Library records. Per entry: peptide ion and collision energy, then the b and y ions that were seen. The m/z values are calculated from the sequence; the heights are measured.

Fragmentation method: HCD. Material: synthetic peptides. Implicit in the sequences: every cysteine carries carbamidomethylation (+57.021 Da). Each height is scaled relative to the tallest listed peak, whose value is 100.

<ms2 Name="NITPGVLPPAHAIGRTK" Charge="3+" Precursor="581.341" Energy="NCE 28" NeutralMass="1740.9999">
<MZ>147.113 228.134 329.182 391.735 461.283 475.780 524.307 574.367 580.849 630.383 645.404 658.893 707.420 757.944 782.463 853.500 950.553 1047.606 1160.690</MZ>
<h>1 38 24 2 3 2 50 2 19 3 4 15 100 34 2 1 7 33 3</h>
<annotation>"y1" "b2" "b3" "y7²⁺" "y4" "y9²⁺" "y10²⁺" "y5" "y11²⁺" "y12²⁺" "y6" "y13²⁺" "y14²⁺" "y15²⁺" "y7" "y8" "y9" "y10" "y11"</annotation>
</ms2>

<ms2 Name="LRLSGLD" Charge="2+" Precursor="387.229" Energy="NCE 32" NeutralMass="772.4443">
<MZ>134.045 247.129 270.192 383.277 470.309 527.330 640.414 660.367</MZ>
<h>59 4 9 4 5 100 25 2</h>
<annotation>"y1" "y2" "b2" "b3" "b4" "b5" "b6" "y6"</annotation>
</ms2>

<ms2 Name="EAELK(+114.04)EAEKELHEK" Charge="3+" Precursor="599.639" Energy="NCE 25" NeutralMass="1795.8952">
<MZ>147.113 201.087 276.155 330.130 392.222 413.214 443.214 456.743 492.261 526.298 556.783 636.309 655.341 677.852 685.352 734.394 761.381 783.436 798.915 814.394 825.902 834.434 912.479 983.516 1014.474 1112.558</MZ>
<h>6 16 8 9 8 6 3 3 20 7 41 1 9 100 2 77 6 7 95 2 11 21 3 3 1 3</h>
<annotation>"y1" "b2" "y2" "b3" "y6²⁺" "y3" "b4" "y7²⁺" "y8²⁺" "y4" "y9²⁺" "b10²⁺" "y5" "y10²⁺" "b5" "y11²⁺" "b12²⁺" "y6" "y12²⁺" "b6" "b13²⁺" "y13²⁺" "y7" "y8" "b8" "y9"</annotation>
</ms2>

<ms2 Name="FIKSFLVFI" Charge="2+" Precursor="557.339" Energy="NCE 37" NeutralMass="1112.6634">
<MZ>132.102 261.160 279.170 476.287 623.355 736.439 835.508</MZ>
<h>51 24 100 40 15 35 17</h>
<annotation>"y1" "b2" "y2" "b4" "b5" "b6" "b7"</annotation>
</ms2>

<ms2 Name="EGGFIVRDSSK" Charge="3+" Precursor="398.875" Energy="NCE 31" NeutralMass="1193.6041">
<MZ>147.113 187.071 234.145 296.656 321.177 346.190 402.732 436.204 476.267 504.777 533.288 592.305 691.373 804.457</MZ>
<h>18 1 6 10 15 65 100 4 21 23 21 10 24 12</h>
<annotation>"y1" "b2" "y2" "y5²⁺" "y3" "y6²⁺" "y7²⁺" "y4" "y8²⁺" "y9²⁺" "y10²⁺" "y5" "y6" "y7"</annotation>
</ms2>